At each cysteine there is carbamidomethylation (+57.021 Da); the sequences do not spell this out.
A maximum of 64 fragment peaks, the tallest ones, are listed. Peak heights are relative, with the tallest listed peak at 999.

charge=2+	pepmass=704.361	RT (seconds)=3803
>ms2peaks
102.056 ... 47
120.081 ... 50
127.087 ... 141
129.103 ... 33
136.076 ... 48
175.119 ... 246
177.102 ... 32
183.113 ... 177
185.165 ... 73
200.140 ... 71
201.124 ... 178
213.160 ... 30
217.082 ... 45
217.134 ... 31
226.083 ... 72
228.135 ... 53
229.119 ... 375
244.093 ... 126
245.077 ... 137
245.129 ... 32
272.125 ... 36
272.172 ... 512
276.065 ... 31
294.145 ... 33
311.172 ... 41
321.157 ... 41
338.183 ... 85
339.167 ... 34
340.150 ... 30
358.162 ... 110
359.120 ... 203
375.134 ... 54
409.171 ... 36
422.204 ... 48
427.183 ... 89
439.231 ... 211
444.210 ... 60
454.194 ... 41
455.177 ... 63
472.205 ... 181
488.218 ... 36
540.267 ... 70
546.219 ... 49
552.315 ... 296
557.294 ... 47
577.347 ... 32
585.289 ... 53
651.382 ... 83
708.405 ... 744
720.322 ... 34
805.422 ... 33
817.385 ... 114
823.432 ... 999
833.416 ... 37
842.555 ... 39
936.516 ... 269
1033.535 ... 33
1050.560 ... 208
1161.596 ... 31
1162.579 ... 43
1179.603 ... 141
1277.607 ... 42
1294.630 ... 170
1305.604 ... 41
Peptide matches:
1. IDENIDGVITYR [99%]
Modifications: none
Chemical formula: C61H98N16O22
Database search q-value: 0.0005
Neutral mass: 1406.707 Da
Ion assignments: y7 (823.432) | y6 (708.405) | b2 (229.119) | y4 (552.315) | y8 (936.516) | y1 (175.119) | y3 (439.231) | y9 (1050.560) | int(DEN) (359.120) | b4 (472.205) | a2 (201.124) | y11 (1294.630) | y10 (1179.603) | int(DE) (245.077) | int(EN) (244.093) | b3 (358.162) | y2 (338.183) | y5 (651.382) | int(VI-CO) (185.165) | int(EN-H2O) (226.083) | int(NI-CO) (200.140) | b4-NH3 (455.177) | a4 (444.210) | int(NI) (228.135) | b5 (585.289) | immonium Y (136.076) | y3-NH3 (422.204) | immonium E (102.056) | a5 (557.294) | int(DE-CO) (217.082) | y10-NH3 (1162.579) | y11-NH3 (1277.607) | y2-NH3 (321.157) | b4-H2O (454.194) | int(DGV) (272.125) | y7-H2O (805.422) | y9-NH3 (1033.535) | y10-H2O (1161.596) | int(VI) (213.160) | b3-H2O (340.150)

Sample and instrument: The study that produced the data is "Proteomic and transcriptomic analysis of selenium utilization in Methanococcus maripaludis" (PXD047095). The material is from Methanococcus maripaludis. Experimental condition: strain: JJ (DSM 2067); genome: CP026606; material: cells; medium: McSe medium. Digestion was done with trypsin. Which instrument and fragmentation? Q Exactive and HCD.